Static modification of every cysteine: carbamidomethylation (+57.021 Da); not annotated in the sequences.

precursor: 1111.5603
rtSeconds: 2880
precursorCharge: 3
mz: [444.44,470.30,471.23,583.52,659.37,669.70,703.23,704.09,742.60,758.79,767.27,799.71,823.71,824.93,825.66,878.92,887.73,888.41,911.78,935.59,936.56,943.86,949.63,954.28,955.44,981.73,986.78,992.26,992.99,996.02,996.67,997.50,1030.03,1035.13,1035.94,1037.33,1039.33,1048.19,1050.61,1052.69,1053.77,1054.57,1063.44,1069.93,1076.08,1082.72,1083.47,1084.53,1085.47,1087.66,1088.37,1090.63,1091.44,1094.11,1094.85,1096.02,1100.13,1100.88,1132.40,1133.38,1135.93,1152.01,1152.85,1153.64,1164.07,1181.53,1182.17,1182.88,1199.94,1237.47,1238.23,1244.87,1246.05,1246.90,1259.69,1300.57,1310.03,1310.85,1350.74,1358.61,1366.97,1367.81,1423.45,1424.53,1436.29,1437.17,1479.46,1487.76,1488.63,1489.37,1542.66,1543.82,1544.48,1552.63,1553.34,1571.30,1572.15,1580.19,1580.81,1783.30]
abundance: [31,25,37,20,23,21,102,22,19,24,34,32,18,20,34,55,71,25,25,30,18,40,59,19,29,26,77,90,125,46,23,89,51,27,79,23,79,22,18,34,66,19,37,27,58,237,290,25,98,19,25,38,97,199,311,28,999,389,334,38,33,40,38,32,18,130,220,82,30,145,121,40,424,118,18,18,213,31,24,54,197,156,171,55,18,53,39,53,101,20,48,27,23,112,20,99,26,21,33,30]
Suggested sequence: QTEELNKQVVSSSEQLQSCQTEIIELRR
Confidence: 99%
Runners-up: nothing close
Modified residues: only the fixed ones | Molecular formula: C137H234N42O52S | Calculated monoisotopic mass: 3331.6678 Da | Share of listed intensity explained: 28%
Fragment matches: 444.44 y(3) | 471.23 b(4)-NH3 | 703.23 y(11) 2+ | 799.71 y(6) | 887.73 y(14) 2+ | 992.26 y(25) 3+ | 1082.72 y(18) 2+ | 1132.40 y(19) 2+ | 1181.53 y(20) 2+ | 1246.05 y(21) 2+ | 1310.03 y(22) 2+ | 1366.97 y(23) 2+ | 1423.45 y(24) 2+ | 1487.76 y(25) 2+ | 1552.63 y(26) 2+

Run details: The sample derives from Arabidopsis thaliana. The sample: material: leaf; time: 6 weeks after germination; medium: soil, short-day; extract: Strep-Tactin XT affinity pull-down eluate. Cleaved with trypsin. The instrument was Q Exactive HF, and the fragmentation method was CID. MS2 resolution: low (0.5 m/z tolerance).